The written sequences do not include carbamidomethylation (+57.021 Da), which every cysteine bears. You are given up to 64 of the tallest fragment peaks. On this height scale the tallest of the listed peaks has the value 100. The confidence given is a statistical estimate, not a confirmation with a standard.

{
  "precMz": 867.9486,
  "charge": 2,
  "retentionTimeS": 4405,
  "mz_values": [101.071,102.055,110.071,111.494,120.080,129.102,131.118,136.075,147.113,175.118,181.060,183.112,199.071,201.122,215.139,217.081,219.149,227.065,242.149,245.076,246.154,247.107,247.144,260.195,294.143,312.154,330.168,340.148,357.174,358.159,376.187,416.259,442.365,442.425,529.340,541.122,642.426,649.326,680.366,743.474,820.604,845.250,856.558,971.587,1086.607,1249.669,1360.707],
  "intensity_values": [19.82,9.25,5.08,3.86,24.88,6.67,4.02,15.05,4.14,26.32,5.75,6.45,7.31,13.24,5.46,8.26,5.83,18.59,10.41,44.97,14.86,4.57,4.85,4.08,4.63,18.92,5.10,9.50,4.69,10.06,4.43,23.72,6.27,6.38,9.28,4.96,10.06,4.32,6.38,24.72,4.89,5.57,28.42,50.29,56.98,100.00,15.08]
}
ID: EDIQYDDLTILGIAR (confidence 99%)
Calculated monoisotopic mass: 1733.8836 Da; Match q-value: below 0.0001; Protein match: HAMP domain-containing protein (HMPREF9195_00370, A0AA87NNC3)
Explained peaks: 175.12 y1, 246.15 y2, 416.26 y4, 529.34 y5, 642.43 y6, 743.47 y7, 856.56 y8, 971.59 y9, 1086.61 y10, 1249.67 y11, 245.08 b2, 358.16 b3, 1360.71 y12-NH3, 680.37 y12-H2O++, 227.07 b2-H2O, 340.15 b3-H2O, 102.06 a1, 217.08 a2, 330.17 a3, 215.14 int(LT), 242.15 int(IQ), 357.17 int(DIQ), 101.07 imm Q, 136.08 imm Y

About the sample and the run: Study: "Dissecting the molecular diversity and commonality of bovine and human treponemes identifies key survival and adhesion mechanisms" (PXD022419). Sample conditions: material: cell pellet. The digesting enzyme was trypsin. The mass spectrometer was Q Exactive.